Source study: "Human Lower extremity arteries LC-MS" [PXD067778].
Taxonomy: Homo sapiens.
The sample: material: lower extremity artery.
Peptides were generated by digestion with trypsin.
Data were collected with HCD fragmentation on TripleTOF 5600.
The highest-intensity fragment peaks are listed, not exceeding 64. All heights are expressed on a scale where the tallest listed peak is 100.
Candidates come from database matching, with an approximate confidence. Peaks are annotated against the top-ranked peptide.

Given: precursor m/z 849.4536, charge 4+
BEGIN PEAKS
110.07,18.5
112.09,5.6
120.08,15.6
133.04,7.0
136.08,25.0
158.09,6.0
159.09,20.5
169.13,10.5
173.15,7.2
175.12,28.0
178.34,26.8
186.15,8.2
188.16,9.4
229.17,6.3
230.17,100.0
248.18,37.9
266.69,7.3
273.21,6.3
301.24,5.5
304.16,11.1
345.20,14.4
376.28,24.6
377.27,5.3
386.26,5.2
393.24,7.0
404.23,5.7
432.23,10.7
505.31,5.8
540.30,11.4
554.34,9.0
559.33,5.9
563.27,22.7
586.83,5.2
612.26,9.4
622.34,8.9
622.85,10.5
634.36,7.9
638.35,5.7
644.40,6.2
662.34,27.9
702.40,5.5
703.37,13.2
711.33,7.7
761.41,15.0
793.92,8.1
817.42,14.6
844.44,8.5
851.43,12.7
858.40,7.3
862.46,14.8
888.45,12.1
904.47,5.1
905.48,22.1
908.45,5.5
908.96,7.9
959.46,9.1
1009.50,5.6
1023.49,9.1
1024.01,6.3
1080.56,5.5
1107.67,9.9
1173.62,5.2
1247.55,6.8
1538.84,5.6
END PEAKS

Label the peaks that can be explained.
230.17 cleaved tag; 175.12 y1+; 662.34 b4+; 136.08 imm Y; 563.27 b3+; 159.09 imm W; 761.41 b5+; 862.46 b6+; 345.20 b1+; 851.43 b13++; 432.23 b2+; 1107.67 y7+; 1023.49 b17++; 554.34 y7++; 844.44 b6-H2O+; 793.92 b12++; 266.69 y2++; 644.40 y3-NH3+; 158.09 y1-NH3+; 638.35 b9++; 404.23 a2+; 112.09 imm R-NH3; 908.45 b15++

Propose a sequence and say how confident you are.
(+229.16)-DSMVVTWARPVDDGGTEIEGYILEK(+229.16)R
Probability: 99%
Other candidates: none in contention